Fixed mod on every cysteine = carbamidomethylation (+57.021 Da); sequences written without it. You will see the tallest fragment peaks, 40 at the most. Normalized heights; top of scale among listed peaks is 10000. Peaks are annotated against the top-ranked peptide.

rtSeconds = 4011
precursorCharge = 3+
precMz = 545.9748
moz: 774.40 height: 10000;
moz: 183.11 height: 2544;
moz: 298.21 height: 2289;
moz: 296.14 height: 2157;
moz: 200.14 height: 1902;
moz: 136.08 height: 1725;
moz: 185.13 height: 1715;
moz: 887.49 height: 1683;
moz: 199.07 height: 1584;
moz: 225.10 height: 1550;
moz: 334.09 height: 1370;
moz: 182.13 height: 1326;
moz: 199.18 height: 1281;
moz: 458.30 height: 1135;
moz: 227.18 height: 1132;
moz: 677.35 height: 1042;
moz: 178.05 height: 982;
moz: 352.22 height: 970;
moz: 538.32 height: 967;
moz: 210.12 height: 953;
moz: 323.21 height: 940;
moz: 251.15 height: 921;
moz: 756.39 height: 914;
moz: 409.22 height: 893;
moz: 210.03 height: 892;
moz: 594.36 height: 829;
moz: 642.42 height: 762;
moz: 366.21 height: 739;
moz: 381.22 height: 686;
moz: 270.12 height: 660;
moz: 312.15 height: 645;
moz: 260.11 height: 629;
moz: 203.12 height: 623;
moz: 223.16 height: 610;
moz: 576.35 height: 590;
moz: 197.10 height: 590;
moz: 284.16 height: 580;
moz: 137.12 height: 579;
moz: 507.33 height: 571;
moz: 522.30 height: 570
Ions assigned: 185.13 is y1 | 298.21 is y2 | 677.35 is y5 | 774.40 is y6 | 887.49 is y7 | 756.39 is y6-H2O | 210.12 is b2-H2O | 323.21 is b3-H2O | 507.33 is b5-H2O | 594.36 is b6-H2O | 366.21 is b7-H2O++ | 200.14 is a2 | 197.10 is internal SH-CO | 199.18 is internal LI-CO | 223.16 is internal HL-CO | 225.10 is internal SH | 227.18 is internal LI | 251.15 is internal HL | 296.14 is internal ASH | 409.22 is internal IASH | 136.08 is imm(Y)
Peptide call: QVLIASHLPSYELR(+10)
Assignment confidence: probable
Matched intensity: 66%; Protein's organism: Homo sapiens; Neutral mass: 1634.903 Da; Residues whose order the peaks leave open: Q1-H7, S10-E12

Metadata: Sample origin: Homo sapiens. Conditions of this sample: strain: HEK293; material: cells; extract: streptavidin pulldown; silac mix: light naive cells vs heavy SBP-tagged eIF4A1-expressing cells. Digestion was done with trypsin. Recorded on Q Exactive.